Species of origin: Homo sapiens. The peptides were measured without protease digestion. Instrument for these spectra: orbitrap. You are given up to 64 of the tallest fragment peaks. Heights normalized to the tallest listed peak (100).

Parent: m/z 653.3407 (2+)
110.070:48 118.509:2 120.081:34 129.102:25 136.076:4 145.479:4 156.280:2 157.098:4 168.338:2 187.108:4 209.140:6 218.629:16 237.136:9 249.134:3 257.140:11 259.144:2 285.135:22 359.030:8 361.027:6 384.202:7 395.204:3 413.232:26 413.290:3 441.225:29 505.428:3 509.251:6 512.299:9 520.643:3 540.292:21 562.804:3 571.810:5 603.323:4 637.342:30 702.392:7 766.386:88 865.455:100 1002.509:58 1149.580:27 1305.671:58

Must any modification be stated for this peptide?
No, there is none to report.

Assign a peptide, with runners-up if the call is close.
GVFHVEKNGRY
Match probability: 99%

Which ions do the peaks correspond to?
y3 +GRY	395.204
y4 +N	509.251
y5 +K	637.342
y6 +E	766.386
y7 +V	865.455
y8 +H	1002.509
y9 +F	1149.580
b2 +GV	157.098
b4 +FH	441.225
b5 +V	540.292
b10++	562.804
a2	129.102
a4	413.232
a5	512.299
precursor	1305.671
HV-CO internal	209.140
HV internal	237.136
FH-CO internal	257.140
FH internal	285.135
VFH internal	384.202
Imm-H	110.070
Imm-F	120.081
Imm-Y	136.076

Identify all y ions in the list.
y3, y4, y5, y6, y7, y8 and y9.

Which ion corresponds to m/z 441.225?
Ion b4 is the peak at m/z 441.225: the first 4 residues (GVFH), charge 1+.

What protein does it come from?
CD44 antigen (CD44, P16070), residues 32 to 42.